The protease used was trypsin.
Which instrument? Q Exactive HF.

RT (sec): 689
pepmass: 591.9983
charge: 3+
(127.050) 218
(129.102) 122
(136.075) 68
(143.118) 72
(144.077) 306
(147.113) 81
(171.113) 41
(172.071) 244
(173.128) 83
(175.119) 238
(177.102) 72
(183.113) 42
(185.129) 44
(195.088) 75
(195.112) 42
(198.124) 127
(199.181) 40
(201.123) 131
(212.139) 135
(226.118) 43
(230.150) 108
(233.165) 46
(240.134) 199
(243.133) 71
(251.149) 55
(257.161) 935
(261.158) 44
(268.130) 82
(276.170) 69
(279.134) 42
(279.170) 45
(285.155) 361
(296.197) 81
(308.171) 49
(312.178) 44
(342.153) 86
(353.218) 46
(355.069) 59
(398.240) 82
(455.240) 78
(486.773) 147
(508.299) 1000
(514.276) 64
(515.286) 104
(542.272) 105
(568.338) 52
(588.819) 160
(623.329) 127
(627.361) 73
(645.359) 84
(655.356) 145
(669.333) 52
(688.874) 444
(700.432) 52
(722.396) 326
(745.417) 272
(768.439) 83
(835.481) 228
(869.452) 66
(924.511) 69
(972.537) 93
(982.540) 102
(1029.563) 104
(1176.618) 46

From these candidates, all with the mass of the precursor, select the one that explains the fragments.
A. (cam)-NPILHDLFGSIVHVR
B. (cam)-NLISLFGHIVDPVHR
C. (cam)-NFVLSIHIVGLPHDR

B

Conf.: 85%
Fragment matches: {"508.30": "y4", "257.16": "a2", "688.87": "y12^2", "285.16": "b2", "722.40": "y6", "144.08": "a1", "745.42": "b6", "172.07": "b1", "175.12": "y1", "835.48": "y7", "588.82": "y10^2", "486.77": "y8^2", "201.12": "int(IS)", "623.33": "y5", "1029.56": "y9", "515.29": "y9^2", "972.54": "y8", "645.36": "y11^2", "173.13": "int(IS-28)", "398.24": "b3", "268.13": "b2-17", "455.24": "int(LFGH)", "195.09": "int(GH)", "251.15": "int(HI)", "308.17": "int(GHI)", "233.17": "int(LF-28)", "1176.62": "y10", "312.18": "y2", "261.16": "int(LF)", "183.11": "int(IS-18)"}